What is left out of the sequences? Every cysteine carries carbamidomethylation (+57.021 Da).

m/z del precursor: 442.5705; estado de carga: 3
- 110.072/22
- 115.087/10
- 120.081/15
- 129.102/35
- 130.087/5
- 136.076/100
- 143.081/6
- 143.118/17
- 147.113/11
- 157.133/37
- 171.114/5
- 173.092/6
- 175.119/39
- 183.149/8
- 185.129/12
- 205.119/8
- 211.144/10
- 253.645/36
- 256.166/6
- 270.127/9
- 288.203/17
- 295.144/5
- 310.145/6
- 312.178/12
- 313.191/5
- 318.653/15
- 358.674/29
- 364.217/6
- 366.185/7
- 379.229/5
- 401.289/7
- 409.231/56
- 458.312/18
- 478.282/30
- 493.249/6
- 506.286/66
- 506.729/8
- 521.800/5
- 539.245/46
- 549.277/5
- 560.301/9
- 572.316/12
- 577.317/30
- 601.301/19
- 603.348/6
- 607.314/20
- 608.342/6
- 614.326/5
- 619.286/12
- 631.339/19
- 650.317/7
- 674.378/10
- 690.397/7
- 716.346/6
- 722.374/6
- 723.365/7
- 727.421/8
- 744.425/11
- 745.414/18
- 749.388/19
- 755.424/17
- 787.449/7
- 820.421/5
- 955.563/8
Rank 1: PSQEPPLAPPHR [99%]
Modified residues: none
Calculated monoisotopic mass: 1324.6888 Da
Bond coverage: 7 of 11
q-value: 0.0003
Protein's organism: Homo sapiens
Order taken from the database: P1-P5
Peak labels: imm. H at 110.07, y1 at 175.12, y3++ at 205.12, y4++ at 253.65, b3-H2O at 295.14, y2 at 312.18, y3 at 409.23, y4 at 506.29, b5 at 539.25, y5-NH3 at 560.30, y5 at 577.32, y6 at 690.40, b7 at 749.39, y7 at 787.45, b8 at 820.42

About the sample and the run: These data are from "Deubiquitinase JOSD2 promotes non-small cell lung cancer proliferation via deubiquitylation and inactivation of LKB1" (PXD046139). Taxonomy: Homo sapiens. Experimental condition: material: cell lysate affinity pull-down. Protease: trypsin. Fragmentation: HCD; instrument: Q Exactive Plus.